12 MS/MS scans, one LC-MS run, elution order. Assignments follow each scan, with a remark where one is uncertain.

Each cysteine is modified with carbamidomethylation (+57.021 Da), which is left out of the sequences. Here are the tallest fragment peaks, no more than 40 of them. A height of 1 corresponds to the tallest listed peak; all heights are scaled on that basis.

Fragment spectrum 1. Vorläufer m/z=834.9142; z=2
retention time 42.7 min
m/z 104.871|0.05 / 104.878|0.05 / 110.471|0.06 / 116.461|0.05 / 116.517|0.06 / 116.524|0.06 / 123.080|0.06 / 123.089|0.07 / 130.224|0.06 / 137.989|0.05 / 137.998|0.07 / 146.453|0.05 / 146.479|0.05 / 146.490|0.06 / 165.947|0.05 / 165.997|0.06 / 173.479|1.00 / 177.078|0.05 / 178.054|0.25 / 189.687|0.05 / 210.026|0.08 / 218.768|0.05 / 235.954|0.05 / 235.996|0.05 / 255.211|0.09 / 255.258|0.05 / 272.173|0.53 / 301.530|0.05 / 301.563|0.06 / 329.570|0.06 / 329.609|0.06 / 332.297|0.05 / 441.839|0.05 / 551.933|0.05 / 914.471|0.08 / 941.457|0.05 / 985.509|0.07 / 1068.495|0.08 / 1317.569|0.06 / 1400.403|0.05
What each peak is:
- 272.173: y2
- 914.471: y10
- 985.509: y11
Candidate: ELSPAGEAGGAGTLADPR
Chance of being right: 0.60
Neutral mass: 1667.814 Da

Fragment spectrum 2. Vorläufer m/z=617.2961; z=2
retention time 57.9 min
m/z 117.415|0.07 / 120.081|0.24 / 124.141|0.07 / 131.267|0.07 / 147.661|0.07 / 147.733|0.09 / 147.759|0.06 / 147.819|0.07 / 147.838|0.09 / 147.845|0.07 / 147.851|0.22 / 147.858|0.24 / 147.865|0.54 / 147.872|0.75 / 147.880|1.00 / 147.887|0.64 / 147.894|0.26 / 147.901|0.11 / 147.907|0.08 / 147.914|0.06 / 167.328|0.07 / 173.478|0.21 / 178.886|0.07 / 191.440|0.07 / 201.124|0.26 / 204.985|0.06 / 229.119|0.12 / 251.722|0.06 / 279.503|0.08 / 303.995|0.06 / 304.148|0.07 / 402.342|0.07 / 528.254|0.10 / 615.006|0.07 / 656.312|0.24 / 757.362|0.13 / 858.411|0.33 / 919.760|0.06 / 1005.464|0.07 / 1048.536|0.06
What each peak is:
- 528.254: y4
- 656.312: y6
- 757.362: y7
- 858.411: y8
- 229.119: b2
- 201.124: a2
- 120.081: imm(F)
Candidate: DLFTTGATHDR
Chance of being right: 0.99
Neutral mass: 1232.578 Da

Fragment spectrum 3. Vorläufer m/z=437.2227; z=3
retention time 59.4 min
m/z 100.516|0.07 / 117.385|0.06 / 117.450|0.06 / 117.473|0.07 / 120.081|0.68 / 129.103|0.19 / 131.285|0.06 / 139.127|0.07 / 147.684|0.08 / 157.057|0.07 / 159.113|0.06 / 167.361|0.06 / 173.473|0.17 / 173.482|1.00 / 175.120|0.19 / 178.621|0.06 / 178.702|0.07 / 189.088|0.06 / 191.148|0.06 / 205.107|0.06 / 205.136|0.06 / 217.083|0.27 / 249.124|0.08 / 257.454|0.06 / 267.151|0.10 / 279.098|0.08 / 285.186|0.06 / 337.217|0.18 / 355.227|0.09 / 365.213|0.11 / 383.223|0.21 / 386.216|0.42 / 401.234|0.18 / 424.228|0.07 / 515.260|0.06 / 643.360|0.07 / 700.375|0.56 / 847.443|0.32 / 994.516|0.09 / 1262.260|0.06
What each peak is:
- 175.120: y1
- 386.216: y3
- 515.260: y4
- 643.360: y5
- 700.375: y6
- 847.443: y7
- 424.228: y7++
- 994.516: y8
- 249.124: y4-H2O++
- 159.113: a2
- 189.088: internal SE-CO
- 217.083: internal SE
- 120.081: imm(F)
Candidate: VSEFFGKEPNR
Chance of being right: 0.99
Neutral mass: 1308.646 Da

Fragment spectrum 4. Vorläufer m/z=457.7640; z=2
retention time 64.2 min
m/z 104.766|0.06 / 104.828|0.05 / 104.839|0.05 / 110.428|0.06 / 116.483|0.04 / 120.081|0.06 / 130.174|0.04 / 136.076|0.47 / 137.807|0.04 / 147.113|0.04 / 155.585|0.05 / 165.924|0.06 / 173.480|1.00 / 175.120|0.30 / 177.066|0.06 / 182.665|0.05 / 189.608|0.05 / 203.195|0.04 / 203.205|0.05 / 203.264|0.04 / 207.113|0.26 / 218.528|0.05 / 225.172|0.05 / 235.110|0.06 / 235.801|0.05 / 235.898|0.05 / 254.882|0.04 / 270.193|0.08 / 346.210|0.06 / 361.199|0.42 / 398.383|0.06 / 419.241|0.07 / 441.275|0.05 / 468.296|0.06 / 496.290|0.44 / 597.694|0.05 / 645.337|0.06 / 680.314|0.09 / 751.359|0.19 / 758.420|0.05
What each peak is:
- 175.120: y1
- 419.241: y3
- 645.337: y5
- 758.420: y6
- 270.193: b2
- 496.290: b4
- 468.296: a4
- 120.081: imm(F)
Candidate: RIPEPFR
Chance of being right: 0.90
Neutral mass: 913.513 Da

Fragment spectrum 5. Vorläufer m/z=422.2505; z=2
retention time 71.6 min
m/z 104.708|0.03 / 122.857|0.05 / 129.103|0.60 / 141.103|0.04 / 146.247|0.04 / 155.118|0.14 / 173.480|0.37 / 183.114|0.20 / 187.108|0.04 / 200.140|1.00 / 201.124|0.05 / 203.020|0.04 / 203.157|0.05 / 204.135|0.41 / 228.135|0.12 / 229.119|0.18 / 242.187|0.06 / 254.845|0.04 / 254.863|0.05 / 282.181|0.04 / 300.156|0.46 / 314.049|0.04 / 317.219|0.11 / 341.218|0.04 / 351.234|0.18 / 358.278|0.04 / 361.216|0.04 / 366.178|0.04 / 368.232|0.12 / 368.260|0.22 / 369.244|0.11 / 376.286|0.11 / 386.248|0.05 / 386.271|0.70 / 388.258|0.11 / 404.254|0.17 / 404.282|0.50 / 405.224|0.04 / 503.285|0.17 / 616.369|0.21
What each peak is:
- 204.135: y2
- 317.219: y3
- 388.258: y4
- 503.285: y5
- 616.369: y6
- 228.135: b2
- 341.218: b3
- 187.108: y2-NH3
- 200.140: a2
- 300.156: internal LDA
Candidate: NLLDALKG
Chance of being right: 0.99
Neutral mass: 842.486 Da

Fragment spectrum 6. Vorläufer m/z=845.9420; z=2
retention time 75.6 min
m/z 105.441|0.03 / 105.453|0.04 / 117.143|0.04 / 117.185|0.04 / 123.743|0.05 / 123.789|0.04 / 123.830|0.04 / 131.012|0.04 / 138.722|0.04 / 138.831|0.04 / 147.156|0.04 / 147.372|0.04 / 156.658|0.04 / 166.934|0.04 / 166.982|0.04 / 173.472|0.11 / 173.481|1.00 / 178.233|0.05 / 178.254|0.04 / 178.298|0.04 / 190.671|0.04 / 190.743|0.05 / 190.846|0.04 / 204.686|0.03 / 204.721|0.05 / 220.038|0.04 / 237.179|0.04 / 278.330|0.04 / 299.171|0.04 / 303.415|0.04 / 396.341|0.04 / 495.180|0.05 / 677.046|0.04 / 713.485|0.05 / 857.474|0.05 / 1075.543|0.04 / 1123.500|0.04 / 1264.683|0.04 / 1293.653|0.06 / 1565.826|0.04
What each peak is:
- 1293.653: y11
- 299.171: b4
Candidate: AAGVVPDDIVHLDDVR
Chance of being right: 0.60
Neutral mass: 1689.869 Da

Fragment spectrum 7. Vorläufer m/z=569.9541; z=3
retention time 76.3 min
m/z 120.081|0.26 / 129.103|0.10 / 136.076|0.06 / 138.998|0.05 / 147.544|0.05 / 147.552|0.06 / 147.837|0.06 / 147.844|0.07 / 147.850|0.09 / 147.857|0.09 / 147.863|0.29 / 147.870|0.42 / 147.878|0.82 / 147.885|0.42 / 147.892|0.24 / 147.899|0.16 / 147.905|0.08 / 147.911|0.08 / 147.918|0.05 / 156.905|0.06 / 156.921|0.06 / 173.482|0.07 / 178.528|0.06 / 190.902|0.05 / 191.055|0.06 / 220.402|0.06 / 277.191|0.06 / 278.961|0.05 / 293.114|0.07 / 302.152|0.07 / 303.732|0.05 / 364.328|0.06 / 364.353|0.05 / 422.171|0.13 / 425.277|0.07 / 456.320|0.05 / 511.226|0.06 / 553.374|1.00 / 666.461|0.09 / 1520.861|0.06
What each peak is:
- 456.320: y4
- 553.374: y5
- 277.191: y5++
- 666.461: y6
- 293.114: b2
- 511.226: b4
- 129.103: y1-H2O
- 422.171: b3-H2O
- 120.081: imm(F)
- 136.076: imm(Y)
Candidate: EYFATEDADIPPVLK
Chance of being right: 0.90
Neutral mass: 1706.840 Da

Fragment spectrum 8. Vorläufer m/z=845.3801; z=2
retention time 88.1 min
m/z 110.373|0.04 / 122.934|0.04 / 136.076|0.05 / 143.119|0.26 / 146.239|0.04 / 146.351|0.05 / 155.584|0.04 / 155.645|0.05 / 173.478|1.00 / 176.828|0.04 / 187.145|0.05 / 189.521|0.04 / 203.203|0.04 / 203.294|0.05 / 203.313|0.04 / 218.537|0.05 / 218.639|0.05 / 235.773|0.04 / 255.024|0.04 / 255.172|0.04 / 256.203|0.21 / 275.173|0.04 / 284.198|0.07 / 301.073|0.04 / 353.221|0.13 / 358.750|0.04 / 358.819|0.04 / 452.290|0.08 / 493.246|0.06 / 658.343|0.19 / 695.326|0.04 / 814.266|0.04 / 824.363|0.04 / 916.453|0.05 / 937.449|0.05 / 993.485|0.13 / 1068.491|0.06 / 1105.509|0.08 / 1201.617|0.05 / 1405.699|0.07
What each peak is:
- 275.173: y3
- 493.246: y5
- 695.326: y7
- 824.363: y8
- 937.449: y9
- 1068.491: y10
- 187.145: a2
- 136.076: imm(Y)
Candidate: ITYDEMLEMASMGAK
Chance of being right: 0.90
Neutral mass: 1688.746 Da

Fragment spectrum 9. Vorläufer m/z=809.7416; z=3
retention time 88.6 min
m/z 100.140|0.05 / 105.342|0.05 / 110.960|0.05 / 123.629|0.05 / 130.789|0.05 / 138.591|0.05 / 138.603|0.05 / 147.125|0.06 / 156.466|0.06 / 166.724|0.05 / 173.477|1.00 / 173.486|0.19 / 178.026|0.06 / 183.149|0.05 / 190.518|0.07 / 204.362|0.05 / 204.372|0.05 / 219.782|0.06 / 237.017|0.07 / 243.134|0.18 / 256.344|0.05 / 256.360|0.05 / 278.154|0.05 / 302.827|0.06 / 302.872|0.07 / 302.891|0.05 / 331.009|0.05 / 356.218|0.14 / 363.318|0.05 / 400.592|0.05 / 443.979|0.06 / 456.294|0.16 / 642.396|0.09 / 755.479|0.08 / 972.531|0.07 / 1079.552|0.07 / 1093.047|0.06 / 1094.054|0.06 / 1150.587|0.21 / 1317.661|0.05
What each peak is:
- 456.294: y4
- 642.396: y6
- 755.479: y7
- 972.531: y9
- 1317.661: y12
- 1093.047: y20++
- 243.134: b2
Candidate: LEPLGDEKVESEEGCLSVPALR
Chance of being right: 0.90
Neutral mass: 2426.203 Da

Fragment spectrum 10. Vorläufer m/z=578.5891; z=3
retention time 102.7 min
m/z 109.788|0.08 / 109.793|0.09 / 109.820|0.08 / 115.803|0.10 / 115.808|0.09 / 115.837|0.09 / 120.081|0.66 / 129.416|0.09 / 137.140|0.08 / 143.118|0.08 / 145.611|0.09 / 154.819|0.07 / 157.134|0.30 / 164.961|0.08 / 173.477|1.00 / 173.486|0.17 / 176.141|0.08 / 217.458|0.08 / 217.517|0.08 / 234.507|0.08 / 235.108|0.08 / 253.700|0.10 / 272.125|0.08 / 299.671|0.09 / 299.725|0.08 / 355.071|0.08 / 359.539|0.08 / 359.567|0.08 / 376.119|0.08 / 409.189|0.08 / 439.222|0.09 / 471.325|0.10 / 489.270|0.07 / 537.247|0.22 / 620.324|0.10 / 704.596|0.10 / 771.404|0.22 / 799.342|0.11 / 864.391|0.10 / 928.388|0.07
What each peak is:
- 409.189: y3
- 537.247: y4
- 799.342: y6
- 928.388: y7
- 157.134: a2
- 376.119: internal MDE
- 120.081: imm(F)
Candidate: AIMDEVFEDFQSM(+15.99)R
Chance of being right: 0.90
Neutral mass: 1732.745 Da

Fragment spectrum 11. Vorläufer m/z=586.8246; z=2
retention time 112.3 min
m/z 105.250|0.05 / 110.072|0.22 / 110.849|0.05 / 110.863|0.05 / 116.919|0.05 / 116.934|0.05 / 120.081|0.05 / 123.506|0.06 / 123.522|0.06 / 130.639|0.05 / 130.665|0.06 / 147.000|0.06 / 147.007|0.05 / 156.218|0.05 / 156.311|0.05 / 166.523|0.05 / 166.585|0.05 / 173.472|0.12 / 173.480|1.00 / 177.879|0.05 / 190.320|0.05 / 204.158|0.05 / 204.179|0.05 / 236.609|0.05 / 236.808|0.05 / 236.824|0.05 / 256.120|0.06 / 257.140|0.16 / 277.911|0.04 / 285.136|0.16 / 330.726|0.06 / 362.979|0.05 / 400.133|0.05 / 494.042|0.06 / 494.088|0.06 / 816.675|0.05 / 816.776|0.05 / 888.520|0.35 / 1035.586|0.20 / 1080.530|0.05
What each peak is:
- 888.520: y8
- 1035.586: y9
- 285.136: b2
- 257.140: a2
- 110.072: imm(H)
- 120.081: imm(F)
Candidate: HFSGELLTLR
Chance of being right: 0.60
Neutral mass: 1171.635 Da

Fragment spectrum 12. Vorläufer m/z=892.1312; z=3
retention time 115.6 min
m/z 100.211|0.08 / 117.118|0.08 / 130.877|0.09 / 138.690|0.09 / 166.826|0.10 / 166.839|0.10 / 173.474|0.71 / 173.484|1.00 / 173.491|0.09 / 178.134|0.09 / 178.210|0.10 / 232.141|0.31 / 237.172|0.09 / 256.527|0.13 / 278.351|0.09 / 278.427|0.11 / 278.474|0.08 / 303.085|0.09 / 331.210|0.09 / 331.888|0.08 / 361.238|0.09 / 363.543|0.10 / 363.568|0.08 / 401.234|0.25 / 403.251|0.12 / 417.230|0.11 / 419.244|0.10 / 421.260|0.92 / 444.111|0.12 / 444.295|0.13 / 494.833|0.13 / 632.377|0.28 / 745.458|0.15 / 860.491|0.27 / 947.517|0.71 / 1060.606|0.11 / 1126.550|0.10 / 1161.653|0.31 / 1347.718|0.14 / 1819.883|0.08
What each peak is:
- 232.141: y2
- 331.210: y3
- 444.295: y4
- 632.377: y6
- 745.458: y7
- 860.491: y8
- 947.517: y9
- 1060.606: y10
- 1161.653: y11
- 1347.718: y13
- 1126.550: b12-NH3
Candidate: INANGESITSVGIAGETISDLSTLVGR
Chance of being right: 0.90
Neutral mass: 2673.372 Da

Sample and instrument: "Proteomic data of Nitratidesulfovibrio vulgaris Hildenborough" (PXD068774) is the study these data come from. The sample is from Nitratidesulfovibrio vulgaris str. Hildenborough. Cell pellets freeze-thaw lysed, deoxycholate, DTT/IAA, in-solution trypsin digestion, BSA spike, C18 ziptip desalting; nanoLC C18 120-min gradient, Orbitrap Fusion positive mode, CID MS2 in ion trap, label-free. Protein digestion was performed with trypsin. The instrument was Orbitrap Fusion, and the fragmentation method was HCD.